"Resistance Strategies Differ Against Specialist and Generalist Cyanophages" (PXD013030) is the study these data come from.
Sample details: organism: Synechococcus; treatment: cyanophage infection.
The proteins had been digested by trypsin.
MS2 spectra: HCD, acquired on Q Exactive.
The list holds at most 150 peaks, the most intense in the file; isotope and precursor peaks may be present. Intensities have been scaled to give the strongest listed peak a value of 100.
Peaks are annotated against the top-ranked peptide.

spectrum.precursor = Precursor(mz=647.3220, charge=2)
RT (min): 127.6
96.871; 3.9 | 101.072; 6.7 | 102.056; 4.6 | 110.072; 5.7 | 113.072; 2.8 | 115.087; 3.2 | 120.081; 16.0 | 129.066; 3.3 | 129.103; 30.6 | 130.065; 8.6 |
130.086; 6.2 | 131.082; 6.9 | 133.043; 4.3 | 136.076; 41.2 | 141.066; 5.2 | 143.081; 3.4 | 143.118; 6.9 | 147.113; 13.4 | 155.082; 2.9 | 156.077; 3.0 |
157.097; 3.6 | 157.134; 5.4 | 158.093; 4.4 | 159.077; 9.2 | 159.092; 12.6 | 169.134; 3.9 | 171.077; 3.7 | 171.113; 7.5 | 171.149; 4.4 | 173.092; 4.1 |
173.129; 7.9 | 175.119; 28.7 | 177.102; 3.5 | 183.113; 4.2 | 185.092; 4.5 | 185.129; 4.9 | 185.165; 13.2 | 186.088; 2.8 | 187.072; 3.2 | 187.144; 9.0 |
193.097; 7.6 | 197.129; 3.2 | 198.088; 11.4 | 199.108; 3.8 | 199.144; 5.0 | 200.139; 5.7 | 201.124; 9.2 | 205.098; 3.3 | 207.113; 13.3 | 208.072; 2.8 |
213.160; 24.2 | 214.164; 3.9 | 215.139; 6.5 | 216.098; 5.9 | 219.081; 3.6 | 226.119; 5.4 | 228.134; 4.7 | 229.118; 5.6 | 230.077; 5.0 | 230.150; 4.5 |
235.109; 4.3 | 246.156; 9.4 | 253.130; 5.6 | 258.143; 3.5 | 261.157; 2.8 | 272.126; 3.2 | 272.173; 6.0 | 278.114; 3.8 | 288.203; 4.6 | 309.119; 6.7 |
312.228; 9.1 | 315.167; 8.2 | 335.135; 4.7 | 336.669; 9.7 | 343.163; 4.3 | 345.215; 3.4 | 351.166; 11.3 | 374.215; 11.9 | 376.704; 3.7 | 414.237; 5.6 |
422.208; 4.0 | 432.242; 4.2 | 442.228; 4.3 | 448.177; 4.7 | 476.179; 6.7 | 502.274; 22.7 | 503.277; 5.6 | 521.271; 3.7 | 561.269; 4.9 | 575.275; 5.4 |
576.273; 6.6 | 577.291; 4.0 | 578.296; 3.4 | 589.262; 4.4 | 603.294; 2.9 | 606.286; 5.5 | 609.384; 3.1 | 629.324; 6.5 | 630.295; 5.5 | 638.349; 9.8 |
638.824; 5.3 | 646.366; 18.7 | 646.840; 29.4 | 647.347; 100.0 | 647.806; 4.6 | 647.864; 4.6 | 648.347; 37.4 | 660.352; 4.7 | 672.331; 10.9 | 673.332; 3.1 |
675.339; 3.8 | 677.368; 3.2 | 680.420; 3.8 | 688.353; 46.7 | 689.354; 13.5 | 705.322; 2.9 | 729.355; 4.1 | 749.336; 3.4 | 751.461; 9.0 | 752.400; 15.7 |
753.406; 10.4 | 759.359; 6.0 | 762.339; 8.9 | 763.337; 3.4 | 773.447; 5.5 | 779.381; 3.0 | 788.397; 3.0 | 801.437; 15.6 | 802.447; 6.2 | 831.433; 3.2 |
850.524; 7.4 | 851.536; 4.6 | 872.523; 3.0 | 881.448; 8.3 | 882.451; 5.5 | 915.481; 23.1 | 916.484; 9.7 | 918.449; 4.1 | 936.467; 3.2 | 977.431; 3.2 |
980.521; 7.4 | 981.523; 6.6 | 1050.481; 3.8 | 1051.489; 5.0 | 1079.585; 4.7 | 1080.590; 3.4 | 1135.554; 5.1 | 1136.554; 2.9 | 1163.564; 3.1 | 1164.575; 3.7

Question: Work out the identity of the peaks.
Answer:
175.119	y1
246.156	y2
374.215	y3
502.274	y4
688.353	y5
801.437	y6
915.481	y7
159.077	b2
216.098	b3
606.286	b6
158.093	y1-NH3
603.294	y10-NH3 2+
141.066	b2-H2O
198.088	b3-H2O
476.179	b5-NH3
589.262	b6-NH3
131.082	a2
578.296	a6
335.135	internal-GYN
101.072	immonium Q
136.076	immonium Y
159.092	immonium W
503.277	y4 iso1
689.354	y5 iso1
802.447	y6 iso1
916.484	y7 iso1

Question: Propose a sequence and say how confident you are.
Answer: ASGYNLWQQAR (prob. 99%)

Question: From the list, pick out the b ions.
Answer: b2, b3 and b6.

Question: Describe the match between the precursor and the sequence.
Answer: Referenced to the computed m/z of 647.3204, the error is +2.5 ppm.